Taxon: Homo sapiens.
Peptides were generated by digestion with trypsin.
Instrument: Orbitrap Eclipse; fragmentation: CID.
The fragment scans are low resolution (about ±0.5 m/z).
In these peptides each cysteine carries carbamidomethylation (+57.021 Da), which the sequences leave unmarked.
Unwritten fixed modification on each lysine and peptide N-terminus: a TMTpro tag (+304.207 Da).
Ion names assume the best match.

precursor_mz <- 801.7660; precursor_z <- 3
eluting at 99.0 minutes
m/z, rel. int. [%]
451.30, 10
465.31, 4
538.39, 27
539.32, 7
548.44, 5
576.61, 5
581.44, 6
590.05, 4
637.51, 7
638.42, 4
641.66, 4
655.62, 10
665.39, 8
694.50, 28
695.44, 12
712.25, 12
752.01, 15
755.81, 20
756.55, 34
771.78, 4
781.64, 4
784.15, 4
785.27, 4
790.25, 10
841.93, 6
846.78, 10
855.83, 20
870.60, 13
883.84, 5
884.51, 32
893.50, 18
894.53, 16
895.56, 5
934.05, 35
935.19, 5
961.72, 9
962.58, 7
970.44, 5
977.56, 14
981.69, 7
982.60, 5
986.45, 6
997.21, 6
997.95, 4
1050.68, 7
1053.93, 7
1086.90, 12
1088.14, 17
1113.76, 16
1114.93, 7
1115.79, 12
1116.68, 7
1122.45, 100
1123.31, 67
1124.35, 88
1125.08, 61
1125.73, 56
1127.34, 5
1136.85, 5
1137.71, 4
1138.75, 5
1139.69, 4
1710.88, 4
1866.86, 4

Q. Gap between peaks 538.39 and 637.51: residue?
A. The gap amounts to 99.12; the matching residue is valine (V) at residue mass 99.07.

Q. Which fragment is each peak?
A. 451.30 is y1; 465.31 is b1; 538.39 is y2; 539.32 is y2 iso1; 590.05 is b7++; 637.51 is y3; 655.62 is b8++; 665.39 is b3; 694.50 is y4; 695.44 is y4 iso1; 712.25 is b9++; 755.81 is b10++ or y11++; 855.83 is b12++; 883.84 is b13++; 893.50 is b5; 970.44 is y15++; 981.69 is y7; 982.60 is y7 iso1

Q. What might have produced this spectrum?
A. {"CAEIDREMISSLGVSK": "secure, 99%"}

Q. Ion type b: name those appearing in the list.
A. b1, b3, b5, b7, b8, b9, b12 and b13.

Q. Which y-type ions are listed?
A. y1, y2, y3, y4, y7 and y15.